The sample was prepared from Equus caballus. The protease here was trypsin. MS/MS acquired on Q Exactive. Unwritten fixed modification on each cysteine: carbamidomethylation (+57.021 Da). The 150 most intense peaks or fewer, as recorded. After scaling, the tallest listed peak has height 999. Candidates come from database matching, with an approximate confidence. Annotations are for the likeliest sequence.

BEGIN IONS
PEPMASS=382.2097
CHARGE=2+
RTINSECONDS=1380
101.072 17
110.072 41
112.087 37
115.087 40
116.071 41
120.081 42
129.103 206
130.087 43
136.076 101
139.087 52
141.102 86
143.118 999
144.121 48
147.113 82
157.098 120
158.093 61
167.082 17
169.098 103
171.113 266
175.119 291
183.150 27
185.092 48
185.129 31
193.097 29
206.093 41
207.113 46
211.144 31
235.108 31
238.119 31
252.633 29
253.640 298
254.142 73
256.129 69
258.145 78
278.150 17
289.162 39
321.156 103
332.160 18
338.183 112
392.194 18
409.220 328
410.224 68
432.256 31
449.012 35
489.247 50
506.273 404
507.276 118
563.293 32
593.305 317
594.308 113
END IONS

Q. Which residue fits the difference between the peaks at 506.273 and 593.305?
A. Spacing 87.032 -> serine (S), residue mass 87.032.

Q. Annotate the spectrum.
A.
- 112.087: Imm-R-NH3
- 136.076: Imm-Y
- 141.102: internal-PA-CO
- 143.118: a2+
- 144.121: a2+ 13C
- 157.098: internal-SP-CO
- 158.093: y1-NH3+
- 167.082: internal-SP-H2O
- 169.098: internal-PA
- 171.113: b2+
- 175.119: y1+
- 185.092: internal-SP
- 207.113: internal-AY-CO
- 235.108: internal-AY
- 238.119: internal-SPA-H2O
- 253.640: y4++
- 254.142: y4++ 13C
- 256.129: internal-SPA
- 258.145: b3+
- 321.156: y2-NH3+
- 332.160: internal-PAY
- 338.183: y2+
- 392.194: y3-NH3+
- 409.220: y3+
- 410.224: y3+ 13C
- 489.247: y4-NH3+
- 506.273: y4+
- 507.276: y4+ 13C
- 593.305: y5+
- 594.308: y5+ 13C

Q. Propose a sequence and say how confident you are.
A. {"GLSPAYR": "98%"}

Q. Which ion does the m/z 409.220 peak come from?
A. The signal at m/z 409.220 is annotated y3+: the last 3 residues (AYR), charge 1+.

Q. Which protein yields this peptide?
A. Alpha-2-HS-glycoprotein (AHSG, A0A5F5Q0V8), residues 22 to 28.

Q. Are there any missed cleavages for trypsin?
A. No missed sites.